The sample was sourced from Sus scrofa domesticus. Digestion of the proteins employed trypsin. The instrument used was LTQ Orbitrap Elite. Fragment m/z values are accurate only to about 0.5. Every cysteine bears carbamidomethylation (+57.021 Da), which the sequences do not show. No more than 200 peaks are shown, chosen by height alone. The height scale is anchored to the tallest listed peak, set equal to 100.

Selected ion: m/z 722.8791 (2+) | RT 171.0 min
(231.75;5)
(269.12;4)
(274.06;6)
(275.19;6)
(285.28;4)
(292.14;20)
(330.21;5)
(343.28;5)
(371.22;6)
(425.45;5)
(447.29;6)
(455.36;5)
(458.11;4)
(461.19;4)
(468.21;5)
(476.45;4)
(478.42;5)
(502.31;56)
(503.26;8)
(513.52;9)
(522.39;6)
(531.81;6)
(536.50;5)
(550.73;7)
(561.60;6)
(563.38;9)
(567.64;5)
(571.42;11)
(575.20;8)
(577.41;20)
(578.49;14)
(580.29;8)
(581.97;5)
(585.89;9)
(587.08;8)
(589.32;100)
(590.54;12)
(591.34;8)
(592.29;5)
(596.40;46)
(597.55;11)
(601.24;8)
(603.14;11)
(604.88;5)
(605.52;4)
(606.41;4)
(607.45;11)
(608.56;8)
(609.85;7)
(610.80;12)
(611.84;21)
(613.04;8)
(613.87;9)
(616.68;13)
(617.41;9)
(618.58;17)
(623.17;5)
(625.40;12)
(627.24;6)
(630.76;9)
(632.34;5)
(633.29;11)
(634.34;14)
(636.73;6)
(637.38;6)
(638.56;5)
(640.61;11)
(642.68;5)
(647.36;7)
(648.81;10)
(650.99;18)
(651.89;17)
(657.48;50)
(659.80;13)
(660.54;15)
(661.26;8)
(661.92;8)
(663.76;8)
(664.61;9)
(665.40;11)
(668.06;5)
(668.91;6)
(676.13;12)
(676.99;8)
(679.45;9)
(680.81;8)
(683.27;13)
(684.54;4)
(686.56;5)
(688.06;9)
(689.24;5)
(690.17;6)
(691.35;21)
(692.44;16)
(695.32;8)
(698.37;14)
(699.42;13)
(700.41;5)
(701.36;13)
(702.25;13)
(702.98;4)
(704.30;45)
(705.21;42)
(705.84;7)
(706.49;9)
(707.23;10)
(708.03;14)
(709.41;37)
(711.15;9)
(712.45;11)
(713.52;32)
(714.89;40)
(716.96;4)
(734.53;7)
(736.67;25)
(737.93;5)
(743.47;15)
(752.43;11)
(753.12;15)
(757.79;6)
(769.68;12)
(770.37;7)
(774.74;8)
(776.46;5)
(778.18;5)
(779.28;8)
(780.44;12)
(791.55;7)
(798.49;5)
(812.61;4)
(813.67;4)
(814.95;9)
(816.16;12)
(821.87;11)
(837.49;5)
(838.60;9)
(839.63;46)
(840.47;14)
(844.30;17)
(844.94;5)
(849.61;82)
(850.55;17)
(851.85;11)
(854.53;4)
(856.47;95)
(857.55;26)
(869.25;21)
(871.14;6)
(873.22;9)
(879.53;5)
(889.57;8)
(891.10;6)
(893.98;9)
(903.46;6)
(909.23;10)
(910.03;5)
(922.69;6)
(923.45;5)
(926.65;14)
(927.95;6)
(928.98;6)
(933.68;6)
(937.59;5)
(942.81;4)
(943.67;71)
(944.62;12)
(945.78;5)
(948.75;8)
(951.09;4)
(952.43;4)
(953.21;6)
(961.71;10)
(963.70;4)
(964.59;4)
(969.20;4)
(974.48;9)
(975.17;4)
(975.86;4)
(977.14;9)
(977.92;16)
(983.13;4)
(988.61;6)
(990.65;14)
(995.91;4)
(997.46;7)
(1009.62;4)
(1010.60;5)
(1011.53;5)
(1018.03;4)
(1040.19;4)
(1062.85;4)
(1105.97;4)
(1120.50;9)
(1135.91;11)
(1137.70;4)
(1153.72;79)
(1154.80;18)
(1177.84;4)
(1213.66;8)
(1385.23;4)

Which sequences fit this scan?
EPVGNVLFSPICL
Probability correct: 0.99

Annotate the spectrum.
292.14  y2
502.31  y4
589.32  y5
849.61  y7
596.40  b6
709.41  b7
856.47  b8
943.67  b9
1153.72  b11
691.35  b7-H2O
838.60  b8-H2O
713.52  parent-H2O^2
503.26  y4 isotope
597.55  b6 isotope
850.55  y7 isotope
857.55  b8 isotope
944.62  b9 isotope
1154.80  b11 isotope